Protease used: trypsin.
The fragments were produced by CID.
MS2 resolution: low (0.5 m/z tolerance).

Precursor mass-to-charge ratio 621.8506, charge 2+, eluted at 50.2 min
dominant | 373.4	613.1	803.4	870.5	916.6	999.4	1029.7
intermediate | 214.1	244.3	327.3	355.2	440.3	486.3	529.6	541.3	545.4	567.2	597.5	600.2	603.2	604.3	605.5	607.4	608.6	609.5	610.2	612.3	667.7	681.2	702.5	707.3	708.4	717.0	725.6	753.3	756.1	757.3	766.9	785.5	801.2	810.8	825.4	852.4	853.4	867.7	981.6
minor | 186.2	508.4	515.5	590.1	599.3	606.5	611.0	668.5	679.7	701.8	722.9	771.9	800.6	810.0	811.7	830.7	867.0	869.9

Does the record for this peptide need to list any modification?
No, none.

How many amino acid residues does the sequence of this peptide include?
Residues: 11.

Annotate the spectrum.
* 186.2 = a2
* 214.1 = b2
* 244.3 = y2
* 327.3 = b3
* 373.4 = y3
* 440.3 = b4
* 486.3 = y4
* 515.5 = y9(2+)
* 541.3 = b5
* 613.1 = precursor-H2O(2+)
* 702.5 = y6
* 803.4 = y7
* 870.5 = b8
* 916.6 = y8
* 981.6 = b9-H2O
* 999.4 = b9
* 1029.7 = y9

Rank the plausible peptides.
NVLLTSELEPK
ID confidence: 0.99